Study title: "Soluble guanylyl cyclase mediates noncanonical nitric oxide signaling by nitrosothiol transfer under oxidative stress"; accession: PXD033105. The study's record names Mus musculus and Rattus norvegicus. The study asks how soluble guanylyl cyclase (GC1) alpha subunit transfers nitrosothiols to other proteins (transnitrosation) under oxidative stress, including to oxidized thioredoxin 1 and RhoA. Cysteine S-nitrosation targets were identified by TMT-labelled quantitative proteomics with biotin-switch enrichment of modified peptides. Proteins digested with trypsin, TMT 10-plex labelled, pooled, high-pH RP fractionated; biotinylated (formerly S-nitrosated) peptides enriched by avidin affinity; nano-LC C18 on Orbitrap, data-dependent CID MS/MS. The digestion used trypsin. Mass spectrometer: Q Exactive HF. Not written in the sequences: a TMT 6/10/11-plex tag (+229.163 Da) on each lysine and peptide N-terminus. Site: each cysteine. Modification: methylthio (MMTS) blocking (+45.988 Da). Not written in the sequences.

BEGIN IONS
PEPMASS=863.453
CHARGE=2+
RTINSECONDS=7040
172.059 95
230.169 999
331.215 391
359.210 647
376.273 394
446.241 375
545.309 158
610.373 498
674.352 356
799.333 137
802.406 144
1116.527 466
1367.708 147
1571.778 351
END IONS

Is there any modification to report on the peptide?
No reportable modification.

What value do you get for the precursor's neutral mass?
The expression (m/z − 1.00728) × 2 evaluates to 1724.891 Da.

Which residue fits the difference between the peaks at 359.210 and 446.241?
Subtraction gives 87.031, which matches the residue mass of serine (S) (87.032).

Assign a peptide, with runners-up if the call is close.
ESVEQQADSFK 99%

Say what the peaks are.
tag ion at 230.169, a1 at 331.215, b1 at 359.210, y1 at 376.273, b2 at 446.241, b3 at 545.309, y3 at 610.373, b4 at 674.352, b5 at 802.406, b8 at 1116.527

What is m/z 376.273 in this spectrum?
The m/z 376.273 peak is y1, meaning the last residue (K), charge 1+.

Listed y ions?
y1 and y3.

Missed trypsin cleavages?
No missed cleavages.

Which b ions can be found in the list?
b1, b2, b3, b4, b5 and b8.